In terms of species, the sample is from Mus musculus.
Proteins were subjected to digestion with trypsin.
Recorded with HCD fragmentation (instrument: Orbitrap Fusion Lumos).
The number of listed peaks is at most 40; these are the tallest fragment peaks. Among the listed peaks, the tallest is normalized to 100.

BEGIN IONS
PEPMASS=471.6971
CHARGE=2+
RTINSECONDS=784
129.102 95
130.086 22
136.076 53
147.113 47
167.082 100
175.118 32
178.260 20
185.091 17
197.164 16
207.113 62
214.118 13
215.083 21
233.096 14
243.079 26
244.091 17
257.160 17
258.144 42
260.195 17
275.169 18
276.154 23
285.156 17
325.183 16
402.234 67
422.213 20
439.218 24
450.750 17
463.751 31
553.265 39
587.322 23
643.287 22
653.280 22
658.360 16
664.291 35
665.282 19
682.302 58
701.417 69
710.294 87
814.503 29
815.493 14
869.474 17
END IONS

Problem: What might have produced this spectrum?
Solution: EMENYEK
Assignment confidence: 99%

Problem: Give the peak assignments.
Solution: 129.102 [y1-18]; 682.302 [y5]; 136.076 [immonium Y]; 147.113 [y1]; 258.144 [y2-18]; 553.265 [y4]; 664.291 [y5-18]; 243.079 [b2-18]; 439.218 [y3]; 276.154 [y2]; 130.086 [y1-17]; 665.282 [y5-17]; 233.096 [a2]

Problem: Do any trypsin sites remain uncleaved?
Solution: The peptide contains none.

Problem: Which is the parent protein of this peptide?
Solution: THO complex subunit 7 homolog (Thoc7, Q7TMY4), residues 77 to 83.